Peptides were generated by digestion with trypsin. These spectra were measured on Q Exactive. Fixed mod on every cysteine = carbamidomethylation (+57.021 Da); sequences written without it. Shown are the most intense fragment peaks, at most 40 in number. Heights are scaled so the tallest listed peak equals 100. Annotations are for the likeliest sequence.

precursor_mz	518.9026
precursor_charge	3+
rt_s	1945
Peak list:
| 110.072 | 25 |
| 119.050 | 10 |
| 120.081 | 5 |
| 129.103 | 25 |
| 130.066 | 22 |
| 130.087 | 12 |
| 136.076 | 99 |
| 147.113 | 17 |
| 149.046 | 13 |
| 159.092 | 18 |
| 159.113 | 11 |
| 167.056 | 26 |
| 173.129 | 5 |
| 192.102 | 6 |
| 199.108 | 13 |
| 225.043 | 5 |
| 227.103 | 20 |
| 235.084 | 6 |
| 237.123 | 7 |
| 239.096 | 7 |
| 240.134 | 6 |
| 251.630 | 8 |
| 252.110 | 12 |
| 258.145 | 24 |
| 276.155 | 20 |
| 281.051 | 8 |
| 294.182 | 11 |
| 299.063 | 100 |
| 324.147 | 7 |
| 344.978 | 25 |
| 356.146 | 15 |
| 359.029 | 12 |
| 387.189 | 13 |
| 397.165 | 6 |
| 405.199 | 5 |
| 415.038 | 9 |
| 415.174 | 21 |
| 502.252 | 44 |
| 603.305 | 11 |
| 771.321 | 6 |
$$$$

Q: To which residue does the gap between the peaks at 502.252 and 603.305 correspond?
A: The spacing comes out at 101.053. That corresponds to threonine (T), residue mass 101.048.

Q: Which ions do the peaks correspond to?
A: Imm-H at 110.072, y1-H2O at 129.103, y1-NH3 at 130.087, Imm-Y at 136.076, y1 at 147.113, Imm-W at 159.092, int(TP) at 199.108, int(PE) at 227.103, y4 2+ at 251.630, int(NH) at 252.110, y2-H2O at 258.145, y2 at 276.155, int(HW) at 324.147, int(PEE) at 356.146, y3-H2O at 387.189, b3-H2O at 397.165, y3 at 405.199, b3 at 415.174, y4 at 502.252, y5 at 603.305, b6-H2O at 771.321

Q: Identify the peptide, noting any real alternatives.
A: YNHWSTYTPEEK
Certainty: 99%
Other possibilities: nothing close

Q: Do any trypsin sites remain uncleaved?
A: No, none.

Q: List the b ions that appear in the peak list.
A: b3.